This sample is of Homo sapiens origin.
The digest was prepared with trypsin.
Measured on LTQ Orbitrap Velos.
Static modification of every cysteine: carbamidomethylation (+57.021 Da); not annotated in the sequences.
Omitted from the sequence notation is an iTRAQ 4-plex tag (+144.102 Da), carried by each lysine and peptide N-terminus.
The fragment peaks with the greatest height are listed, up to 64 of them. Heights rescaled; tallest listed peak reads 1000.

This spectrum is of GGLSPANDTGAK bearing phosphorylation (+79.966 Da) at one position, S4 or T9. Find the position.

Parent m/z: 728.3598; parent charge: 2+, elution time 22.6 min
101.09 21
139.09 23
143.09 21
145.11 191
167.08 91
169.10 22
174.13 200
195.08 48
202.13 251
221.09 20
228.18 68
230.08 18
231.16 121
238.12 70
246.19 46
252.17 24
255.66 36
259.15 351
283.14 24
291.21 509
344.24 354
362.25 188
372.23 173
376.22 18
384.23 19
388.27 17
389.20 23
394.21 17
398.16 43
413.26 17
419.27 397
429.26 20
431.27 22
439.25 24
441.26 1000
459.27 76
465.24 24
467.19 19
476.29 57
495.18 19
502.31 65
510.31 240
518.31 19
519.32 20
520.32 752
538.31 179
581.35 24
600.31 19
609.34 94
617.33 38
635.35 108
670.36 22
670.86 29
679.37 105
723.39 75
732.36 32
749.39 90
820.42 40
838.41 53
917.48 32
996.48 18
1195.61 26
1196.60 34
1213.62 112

The observation of y4 at 520.32, y5 at 635.35 and y6 at 749.39 is consistent with S4 and inconsistent with T9. The modification is assigned to S4: GGLS[Phospho]PANDTGAK.

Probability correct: 99%
Peak annotations:
| m/z | ion |
|---|---|
| 145.11 | cleaved tag |
| 169.10 | internal-PA |
| 174.13 | a1 |
| 202.13 | b1 |
| 230.08 | internal-ND |
| 231.16 | a2 |
| 259.15 | b2 |
| 283.14 | internal-PAN |
| 291.21 | y1 |
| 344.24 | a3 |
| 362.25 | y2 |
| 372.23 | b3 |
| 398.16 | internal-PAND |
| 419.27 | y3 |
| 441.26 | b4-H3PO4 |
| 502.31 | y4-H2O |
| 520.32 | y4 |
| 538.31 | b5-H3PO4 |
| 609.34 | b6-H3PO4 |
| 617.33 | y5-H2O |
| 635.35 | y5 |
| 679.37 | precursor-H3PO4(2+) |
| 723.39 | b7-H3PO4 |
| 732.36 | y6-NH3 |
| 749.39 | y6 |
| 820.42 | y7 |
| 838.41 | b8-H3PO4 |
| 917.48 | y8 |
| 996.48 | b10-H3PO4 |